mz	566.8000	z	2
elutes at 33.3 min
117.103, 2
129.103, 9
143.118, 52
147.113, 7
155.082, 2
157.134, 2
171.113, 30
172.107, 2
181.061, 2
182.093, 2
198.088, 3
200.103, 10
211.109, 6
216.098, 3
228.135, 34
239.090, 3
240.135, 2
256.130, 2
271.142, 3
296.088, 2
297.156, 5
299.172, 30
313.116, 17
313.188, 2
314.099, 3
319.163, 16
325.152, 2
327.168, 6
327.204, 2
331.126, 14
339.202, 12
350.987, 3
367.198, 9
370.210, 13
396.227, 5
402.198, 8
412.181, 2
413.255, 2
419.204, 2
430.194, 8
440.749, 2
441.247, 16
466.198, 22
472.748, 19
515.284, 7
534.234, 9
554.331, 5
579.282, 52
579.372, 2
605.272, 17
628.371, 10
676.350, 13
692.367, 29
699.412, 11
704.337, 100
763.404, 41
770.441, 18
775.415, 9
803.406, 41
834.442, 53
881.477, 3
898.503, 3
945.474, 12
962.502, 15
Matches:
1. AVQAAILM[+15.9949]GDK | highly likely, 90%
PTMs: oxidation on M8
Elemental formula: C48H85N13O16S
Calculated mass: 1131.5958 Da
Precursor mass error: -9.1 ppm
Measured neutral mass: 1131.585 Da
Marked peaks:
y1-H2O 129.103
a2 143.118
y1 147.113
b2 171.113
internal QA-CO 172.107
internal QA 200.103
internal VQ 228.135
internal QAA 271.142
b3 299.172
y3 319.163
b4 370.210
y4-CH4SO 402.198
a5 413.255
b5 441.247
y4 466.198
y9-H2O++ 472.748
y5-CH4SO 515.284
b6 554.331
y5 579.282
y6-CH4SO 628.371
y6 692.367
y7 763.404
y8-CH4SO 770.441
y8 834.442
y9-CH4SO 898.503
y9-NH3 945.474
y9 962.502

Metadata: The sample derives from Homo sapiens. Precursor fragmentation: HCD.